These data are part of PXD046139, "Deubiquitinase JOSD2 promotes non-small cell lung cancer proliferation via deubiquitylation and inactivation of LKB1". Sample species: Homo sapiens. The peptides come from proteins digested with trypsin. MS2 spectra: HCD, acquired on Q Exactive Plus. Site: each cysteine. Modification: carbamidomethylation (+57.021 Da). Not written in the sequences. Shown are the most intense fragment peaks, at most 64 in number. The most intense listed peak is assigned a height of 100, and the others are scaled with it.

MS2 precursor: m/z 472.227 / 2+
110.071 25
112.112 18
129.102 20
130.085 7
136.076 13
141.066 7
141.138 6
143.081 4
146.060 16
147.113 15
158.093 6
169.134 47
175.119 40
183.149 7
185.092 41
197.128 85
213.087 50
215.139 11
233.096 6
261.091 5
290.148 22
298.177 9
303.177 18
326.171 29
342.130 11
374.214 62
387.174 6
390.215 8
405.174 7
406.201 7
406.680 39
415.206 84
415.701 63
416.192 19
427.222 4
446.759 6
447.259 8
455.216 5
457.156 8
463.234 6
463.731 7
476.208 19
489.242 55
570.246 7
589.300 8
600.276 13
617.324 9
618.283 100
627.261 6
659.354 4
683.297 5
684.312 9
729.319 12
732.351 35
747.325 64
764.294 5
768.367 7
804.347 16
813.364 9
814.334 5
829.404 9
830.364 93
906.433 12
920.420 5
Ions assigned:
175.119 y1
303.177 y3
374.214 y4
489.242 y5
618.283 y6
747.325 y7
804.347 y8
197.128 b2
326.171 b3
455.216 b4
570.246 b5
158.093 y1-NH3
600.276 y6-H2O
729.319 y7-H2O
112.112 a1
169.134 a2
298.177 a3
427.222 a4
Assignment: (+26)-LGEEDAGAR
Match confidence: 85%
Theoretical neutral mass: 942.4407 Da | Bonds covered: 7 of 8 | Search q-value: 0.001 | Protein's organism: Homo sapiens | Neutral mass: 942.439 Da | Order not fixed by the main ion series: G7-A8